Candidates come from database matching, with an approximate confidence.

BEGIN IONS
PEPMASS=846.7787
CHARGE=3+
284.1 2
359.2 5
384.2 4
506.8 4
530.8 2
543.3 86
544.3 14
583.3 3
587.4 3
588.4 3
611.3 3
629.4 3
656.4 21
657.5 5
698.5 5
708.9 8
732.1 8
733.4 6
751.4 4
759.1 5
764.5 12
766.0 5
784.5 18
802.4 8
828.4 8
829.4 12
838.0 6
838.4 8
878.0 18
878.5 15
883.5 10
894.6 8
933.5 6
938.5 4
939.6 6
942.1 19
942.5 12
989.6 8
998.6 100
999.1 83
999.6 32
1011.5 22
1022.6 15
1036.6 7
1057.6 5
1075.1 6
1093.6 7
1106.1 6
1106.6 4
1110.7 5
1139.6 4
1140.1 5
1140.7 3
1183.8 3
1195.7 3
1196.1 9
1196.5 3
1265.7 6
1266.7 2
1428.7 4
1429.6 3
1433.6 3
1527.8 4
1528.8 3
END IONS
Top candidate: LTLPADSPVQAGDYVQVQIPSPSR
Est. probability: 0.99
Next best: -
Precursor mass error: +0.7 ppm; Cleavages seen: 14 of 23; Measured neutral mass: 2537.314 Da
Peak annotations:
359.2 y3
543.3 y5
544.3 y5+i
611.3 b6
656.4 y6
657.5 y6+i
698.5 b7
759.1 y14^2
764.5 b15^2
784.5 y7
828.4 b16^2
878.0 b17^2
883.5 y8
894.6 b9
942.1 b18^2
989.6 b19-18^2
998.6 b19^2
1011.5 y9
1022.6 b10
1057.6 y20^2
1106.1 y21^2
1110.7 y10
1265.7 b13
1266.7 b13+i
1428.7 b14
1429.6 b14+i
1527.8 b15
1528.8 b15+i

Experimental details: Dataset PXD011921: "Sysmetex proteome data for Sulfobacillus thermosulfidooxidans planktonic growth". Conditions of this sample: organism: Sulfobacillus thermosulfidooxidans; strain: DSM 9293; genome: GCF_900176145.1; material: planktonic cells. Enzyme used for proteolysis: trypsin. Mass spectrometer: LTQ Orbitrap Elite. Fragments were measured at unit resolution, so match them within 0.5 m/z.